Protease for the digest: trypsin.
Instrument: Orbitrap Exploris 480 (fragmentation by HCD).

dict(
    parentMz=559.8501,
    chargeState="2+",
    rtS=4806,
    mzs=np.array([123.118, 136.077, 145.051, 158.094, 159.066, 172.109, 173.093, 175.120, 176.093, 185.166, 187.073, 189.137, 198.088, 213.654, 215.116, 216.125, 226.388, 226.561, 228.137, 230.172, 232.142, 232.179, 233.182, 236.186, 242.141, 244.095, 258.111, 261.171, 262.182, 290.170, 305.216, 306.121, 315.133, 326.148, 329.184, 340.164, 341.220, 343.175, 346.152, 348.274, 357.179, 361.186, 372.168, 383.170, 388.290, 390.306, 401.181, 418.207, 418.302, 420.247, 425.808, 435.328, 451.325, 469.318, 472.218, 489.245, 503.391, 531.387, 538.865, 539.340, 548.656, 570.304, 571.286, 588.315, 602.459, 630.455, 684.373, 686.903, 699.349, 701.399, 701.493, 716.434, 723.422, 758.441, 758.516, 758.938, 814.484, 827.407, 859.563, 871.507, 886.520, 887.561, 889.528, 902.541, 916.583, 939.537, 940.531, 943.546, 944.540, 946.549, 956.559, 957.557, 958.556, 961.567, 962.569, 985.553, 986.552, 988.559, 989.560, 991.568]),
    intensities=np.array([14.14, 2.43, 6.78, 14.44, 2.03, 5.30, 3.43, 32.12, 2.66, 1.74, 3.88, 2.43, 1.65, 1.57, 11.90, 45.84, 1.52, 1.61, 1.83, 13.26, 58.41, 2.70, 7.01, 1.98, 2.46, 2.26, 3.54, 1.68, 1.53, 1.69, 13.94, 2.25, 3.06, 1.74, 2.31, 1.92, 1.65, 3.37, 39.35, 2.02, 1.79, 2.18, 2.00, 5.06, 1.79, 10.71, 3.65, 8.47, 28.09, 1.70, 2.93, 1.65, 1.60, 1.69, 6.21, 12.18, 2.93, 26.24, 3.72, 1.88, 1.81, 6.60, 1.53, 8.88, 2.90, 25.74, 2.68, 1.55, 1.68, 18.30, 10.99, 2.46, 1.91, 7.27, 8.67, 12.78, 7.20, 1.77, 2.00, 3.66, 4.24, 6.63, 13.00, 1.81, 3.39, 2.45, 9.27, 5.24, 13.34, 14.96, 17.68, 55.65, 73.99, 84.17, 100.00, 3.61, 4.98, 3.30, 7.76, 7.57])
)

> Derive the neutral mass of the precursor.
It comes to 1117.686 Da, via (m/z − 1.00728) × 2.

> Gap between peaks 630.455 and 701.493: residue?
Difference 71.038, in line with alanine (A) (residue mass 71.037).

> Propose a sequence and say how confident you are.
[TMTpro]-LLVAGEGR
Estimated probability: 0.99

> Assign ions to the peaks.
y1-NH3 158.09; y1 175.12; y2-NH3 215.12; VAG internal 228.14; y2 232.14; GEG internal 244.10; AGE internal 258.11; whole tag 305.22; AGEG internal 315.13; LVAG internal 341.22; y3-H2O 343.18; VAGE internal 357.18; y3 361.19; a1 390.31; y4-NH3 401.18; y4 418.21; b1 418.30; y5-NH3 472.22; y5 489.25; a2 503.39; b2 531.39; y6-H2O 570.30; y6-NH3 571.29; y6 588.32; a3 602.46; b3 630.46; y7-NH3 684.37; y7 701.40; b4 701.49; b5 758.52; a6 859.56; b6 887.56

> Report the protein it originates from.
Alanine aminotransferase 1 (Gpt, Q8QZR5), residues 170 to 177.

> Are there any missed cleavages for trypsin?
No, none.

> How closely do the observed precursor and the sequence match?
With a calculated m/z of 559.8463, the error comes to +6.8 ppm.